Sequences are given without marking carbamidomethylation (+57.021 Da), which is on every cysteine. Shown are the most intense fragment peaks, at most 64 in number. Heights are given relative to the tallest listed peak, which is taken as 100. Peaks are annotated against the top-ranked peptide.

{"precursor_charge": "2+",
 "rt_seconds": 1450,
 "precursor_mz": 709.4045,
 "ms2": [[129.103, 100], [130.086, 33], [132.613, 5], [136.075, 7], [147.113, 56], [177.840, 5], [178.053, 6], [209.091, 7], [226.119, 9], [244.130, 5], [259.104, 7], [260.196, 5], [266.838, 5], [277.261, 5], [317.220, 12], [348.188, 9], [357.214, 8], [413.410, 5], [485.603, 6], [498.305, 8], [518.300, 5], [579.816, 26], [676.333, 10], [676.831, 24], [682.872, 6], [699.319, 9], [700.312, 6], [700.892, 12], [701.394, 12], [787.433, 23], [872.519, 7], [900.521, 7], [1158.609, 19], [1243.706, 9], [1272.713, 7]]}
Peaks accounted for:
- 129.103: y1-H2O
- 147.113: y1
- 130.086: y1-NH3
- 579.816: b11^2
- 787.433: b7
- 1158.609: b11
- 317.220: y3
- 701.394: precursor-NH3^2 M+1
- 700.892: precursor-NH3^2
- 1243.706: y12-H2O
- 498.305: b4
- 259.104: int(SNG)
- 900.521: b8
- 872.519: a8
- 260.196: y2
- 518.300: y5
First choice: RIVESTTLSNGLK, probability 0.99
Modified residues: none | Molecular formula: C60H108N18O21 | Calculated monoisotopic mass: 1416.7936 Da | Backbone bonds with an ion: 6 of 12 | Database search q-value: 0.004 | Protein: Mitochondrial-processing peptidase subunit alpha-2 (mppA2, Q54F93) | Protein positions: 20-32 | Neutral mass: 1416.794 Da

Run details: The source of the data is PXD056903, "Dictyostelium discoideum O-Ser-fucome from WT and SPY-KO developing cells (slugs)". In terms of species, the sample is from Dictyostelium discoideum. Conditions of this sample: strain: AX3; genotype: wild type; treatment: immunoprecipitation with anti-O-Ser-fucose antibody; extract: anti-FOS immunoprecipitate. Proteins were subjected to digestion with trypsin. Instrument and fragmentation method: Q Exactive Plus, HCD.